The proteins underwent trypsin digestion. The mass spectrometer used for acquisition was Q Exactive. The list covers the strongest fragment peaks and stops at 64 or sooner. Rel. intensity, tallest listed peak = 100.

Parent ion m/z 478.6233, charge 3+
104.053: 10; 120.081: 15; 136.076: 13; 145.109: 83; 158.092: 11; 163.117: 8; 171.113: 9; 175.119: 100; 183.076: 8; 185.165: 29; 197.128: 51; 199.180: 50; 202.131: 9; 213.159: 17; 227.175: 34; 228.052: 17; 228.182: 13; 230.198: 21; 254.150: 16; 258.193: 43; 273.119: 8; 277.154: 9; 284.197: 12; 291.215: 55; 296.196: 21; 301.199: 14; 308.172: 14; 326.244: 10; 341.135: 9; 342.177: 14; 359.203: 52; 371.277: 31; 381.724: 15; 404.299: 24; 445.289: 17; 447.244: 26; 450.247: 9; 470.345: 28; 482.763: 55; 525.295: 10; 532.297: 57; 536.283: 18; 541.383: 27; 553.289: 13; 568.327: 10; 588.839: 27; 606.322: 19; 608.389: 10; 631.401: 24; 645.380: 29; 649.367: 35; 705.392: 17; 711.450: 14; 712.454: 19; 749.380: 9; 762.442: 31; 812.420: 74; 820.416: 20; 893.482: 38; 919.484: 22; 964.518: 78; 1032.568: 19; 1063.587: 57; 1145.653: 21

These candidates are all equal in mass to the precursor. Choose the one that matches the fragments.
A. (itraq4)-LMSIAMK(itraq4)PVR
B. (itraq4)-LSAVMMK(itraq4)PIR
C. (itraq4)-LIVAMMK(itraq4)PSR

It's C: (itraq4)-LIVAMMK(itraq4)PSR.

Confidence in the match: confident, 99%
Ions assigned:
y1: 175.119
y3: 359.203
y4: 631.401
y5: 762.442
y5(2+): 381.724
y6: 893.482
y6(2+): 447.244
y7: 964.518
y7(2+): 482.763
y8: 1063.587
y8(2+): 532.297
y9(2+): 588.839
b1: 258.193
b2: 371.277
b3: 470.345
b4: 541.383
y1-NH3: 158.092
y3-NH3: 342.177
a1: 230.198
int. VA: 171.113
int. IV-CO: 185.165
int. IV: 213.159
int. IVA: 284.197
int. AMMK(itraq4): 606.322
immonium M: 104.053
intact tag: 145.109